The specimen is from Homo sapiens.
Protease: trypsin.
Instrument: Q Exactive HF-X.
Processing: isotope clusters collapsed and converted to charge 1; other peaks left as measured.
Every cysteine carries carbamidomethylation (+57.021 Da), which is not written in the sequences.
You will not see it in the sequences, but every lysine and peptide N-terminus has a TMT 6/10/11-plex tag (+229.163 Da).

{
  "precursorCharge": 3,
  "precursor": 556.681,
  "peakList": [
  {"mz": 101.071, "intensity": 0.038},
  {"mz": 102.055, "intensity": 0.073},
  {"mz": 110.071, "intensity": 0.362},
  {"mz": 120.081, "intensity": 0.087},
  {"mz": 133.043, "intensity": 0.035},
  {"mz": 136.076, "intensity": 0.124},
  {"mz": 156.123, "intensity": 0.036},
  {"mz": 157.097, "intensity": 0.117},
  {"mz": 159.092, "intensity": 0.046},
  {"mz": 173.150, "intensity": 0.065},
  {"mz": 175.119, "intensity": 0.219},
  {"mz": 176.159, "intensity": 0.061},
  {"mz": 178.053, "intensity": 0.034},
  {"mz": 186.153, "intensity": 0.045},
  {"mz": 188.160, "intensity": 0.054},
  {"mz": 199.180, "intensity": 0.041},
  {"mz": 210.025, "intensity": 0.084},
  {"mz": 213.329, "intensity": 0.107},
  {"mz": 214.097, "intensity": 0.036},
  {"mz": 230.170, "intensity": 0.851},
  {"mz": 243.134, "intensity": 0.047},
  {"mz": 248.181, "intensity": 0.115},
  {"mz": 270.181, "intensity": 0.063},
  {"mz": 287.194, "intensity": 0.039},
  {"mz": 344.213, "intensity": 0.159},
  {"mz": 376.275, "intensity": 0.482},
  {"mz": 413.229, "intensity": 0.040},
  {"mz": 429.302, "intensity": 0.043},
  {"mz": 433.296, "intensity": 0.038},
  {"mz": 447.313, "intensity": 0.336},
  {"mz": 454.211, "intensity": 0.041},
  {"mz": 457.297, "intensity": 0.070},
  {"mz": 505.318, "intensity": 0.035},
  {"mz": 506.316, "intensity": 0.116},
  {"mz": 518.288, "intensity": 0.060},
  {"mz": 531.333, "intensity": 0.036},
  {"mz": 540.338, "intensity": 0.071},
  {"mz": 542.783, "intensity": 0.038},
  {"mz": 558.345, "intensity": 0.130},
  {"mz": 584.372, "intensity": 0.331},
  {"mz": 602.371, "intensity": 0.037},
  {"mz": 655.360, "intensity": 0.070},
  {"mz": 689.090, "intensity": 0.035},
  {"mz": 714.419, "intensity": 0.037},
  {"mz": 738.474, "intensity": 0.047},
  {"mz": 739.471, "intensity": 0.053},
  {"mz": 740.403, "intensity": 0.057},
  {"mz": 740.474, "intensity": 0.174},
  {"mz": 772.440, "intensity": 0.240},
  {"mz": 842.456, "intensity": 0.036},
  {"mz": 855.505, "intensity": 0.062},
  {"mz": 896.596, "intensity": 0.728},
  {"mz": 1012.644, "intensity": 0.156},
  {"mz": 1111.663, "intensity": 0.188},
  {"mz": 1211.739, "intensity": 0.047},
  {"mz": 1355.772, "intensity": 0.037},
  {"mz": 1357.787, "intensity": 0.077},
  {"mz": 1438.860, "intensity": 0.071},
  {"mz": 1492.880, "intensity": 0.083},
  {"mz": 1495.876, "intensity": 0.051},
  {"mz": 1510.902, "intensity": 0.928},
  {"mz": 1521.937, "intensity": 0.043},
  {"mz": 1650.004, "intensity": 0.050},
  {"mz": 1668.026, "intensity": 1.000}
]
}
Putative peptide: NLTVN[Deamidated]YKK
Conf.: 99%
Mods: deamidation on N5; Molecular formula: C68[13C]12H133N14[15N]3O20; Monoisotopic mass: 1667.0226 Da; Bond coverage: 6 of 7; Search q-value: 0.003; Organism: Homo sapiens; Neutral mass: 1667.021 Da
Ions assigned: [(376.275, "y1"), (896.596, "y3"), (506.316, "y4++"), (1211.739, "y6"), (344.213, "b1"), (457.297, "b2"), (558.345, "b3"), (772.440, "b5"), (540.338, "b3-H2O"), (429.302, "a2"), (1668.026, "prec"), (136.076, "immonium Y"), (230.170, "tag ion")]